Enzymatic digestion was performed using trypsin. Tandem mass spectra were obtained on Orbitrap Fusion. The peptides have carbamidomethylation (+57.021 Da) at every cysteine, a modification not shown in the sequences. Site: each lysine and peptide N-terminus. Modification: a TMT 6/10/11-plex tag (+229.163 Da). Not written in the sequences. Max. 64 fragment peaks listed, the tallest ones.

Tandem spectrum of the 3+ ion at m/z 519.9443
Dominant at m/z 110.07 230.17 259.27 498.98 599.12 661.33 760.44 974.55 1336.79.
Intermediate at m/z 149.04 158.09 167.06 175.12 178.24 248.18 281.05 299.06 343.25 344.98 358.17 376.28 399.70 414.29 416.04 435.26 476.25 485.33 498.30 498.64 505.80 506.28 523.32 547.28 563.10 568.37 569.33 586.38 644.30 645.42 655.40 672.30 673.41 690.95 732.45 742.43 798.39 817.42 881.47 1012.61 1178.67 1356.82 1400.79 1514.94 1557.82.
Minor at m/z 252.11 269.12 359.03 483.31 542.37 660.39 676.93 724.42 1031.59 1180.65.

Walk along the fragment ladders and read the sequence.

The precursor's neutral mass is 1556.811 Da, given m/z 519.9443 and charge 3+.

From a start of water plus a proton (19.018), the y ions read from the C-terminal end:
y1 175.12: +156.10 = R
y? 476.25: +301.13 = a stretch of undetermined residues
y? 547.28: +71.03 = A
y? 661.33: +114.05 = N
y? 798.39: +137.06 = H
Taking the last y ion from MH+ leaves 759.43 = a stretch of undetermined residues

For the b series, read from the N-terminus and start from a proton (1.007):
b1 343.25: +342.24 = L/I with the terminal +229.16
b2 414.29: +71.04 = A
b3 485.33: +71.04 = A
b4 586.38: +101.05 = T
b5 673.41: +87.03 = S
b6 760.44: +87.03 = S

That gives LAATSSHNA[301.13 Da]R; these steps do not settle the rest. Each L may be isoleucine.

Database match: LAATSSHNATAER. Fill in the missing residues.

The gap of 301.13 is TAE, calculated 301.127.
Total: 1556.811 Da calculated, 1556.811 Da from the precursor.

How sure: secure
Peak assignments: 110.07 is H immonium, 158.09 is y1-NH3, 175.12 is y1, 230.17 is tag ion, 343.25 is b1, 358.17 is y3-NH3, 399.70 is y7 2+, 414.29 is b2, 476.25 is y4, 485.33 is b3, 506.28 is b8 2+, 547.28 is y5, 568.37 is b4-H2O, 586.38 is b4, 644.30 is y6-NH3, 645.42 is a5, 655.40 is b5-H2O, 661.33 is y6, 673.41 is b5, 732.45 is a6, 742.43 is b6-H2O, 760.44 is b6, 798.39 is y7, 1557.82 is prec